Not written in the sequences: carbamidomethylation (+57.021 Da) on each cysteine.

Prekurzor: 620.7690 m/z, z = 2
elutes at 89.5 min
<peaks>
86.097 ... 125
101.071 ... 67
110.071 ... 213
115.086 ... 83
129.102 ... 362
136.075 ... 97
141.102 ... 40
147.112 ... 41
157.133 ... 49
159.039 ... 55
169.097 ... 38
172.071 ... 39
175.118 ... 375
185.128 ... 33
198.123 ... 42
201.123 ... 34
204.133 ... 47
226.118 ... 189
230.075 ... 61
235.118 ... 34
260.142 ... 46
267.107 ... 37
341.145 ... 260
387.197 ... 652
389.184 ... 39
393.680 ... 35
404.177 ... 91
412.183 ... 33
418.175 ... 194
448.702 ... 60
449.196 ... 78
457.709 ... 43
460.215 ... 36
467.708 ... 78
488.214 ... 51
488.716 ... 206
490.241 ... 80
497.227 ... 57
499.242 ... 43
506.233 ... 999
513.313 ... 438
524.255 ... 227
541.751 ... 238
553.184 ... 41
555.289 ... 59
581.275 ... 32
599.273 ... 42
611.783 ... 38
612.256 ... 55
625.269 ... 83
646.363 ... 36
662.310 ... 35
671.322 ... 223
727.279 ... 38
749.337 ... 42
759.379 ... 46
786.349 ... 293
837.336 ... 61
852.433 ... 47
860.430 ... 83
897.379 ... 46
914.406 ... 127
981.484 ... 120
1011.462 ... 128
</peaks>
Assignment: (+43.01)-DAPQDFHPDR [secure, 99%]
Mass error: -2.8 ppm | Intensity explained: 63% | Bonds covered: 8 of 9 | Source protein: Filamin-A (FLNA, P21333) | Protein positions: 665-674 | Protein's organism: Homo sapiens | Observed mass: 1239.523 Da | Residues whose order the peaks leave open: P8-D9
Peaks accounted for: 175.12 y1 | 387.20 y3 | 524.26 y4 | 671.32 y5 | 786.35 y6 | 393.68 y6++ | 914.41 y7 | 457.71 y7++ | 1011.46 y8 | 506.23 y8++ | 541.75 y9++ | 159.04 b1 | 230.08 b2 | 897.38 y7-NH3 | 448.70 y7-H2O++ | 449.20 y7-NH3++ | 497.23 y8-H2O++ | 553.18 b5-NH3 | 612.26 p-NH3++ | 141.10 int AP-CO | 169.10 int AP | 198.12 int PQ-CO | 226.12 int PQ | 235.12 int HP | 341.15 int PQD | 412.18 int APQD | 488.21 int PQDF | 625.27 int PQDFH | 101.07 Imm-Q | 110.07 Imm-H

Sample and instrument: Sample from Homo sapiens. Experimental condition: material: glioblastoma cell line cells. Fragmentation = HCD.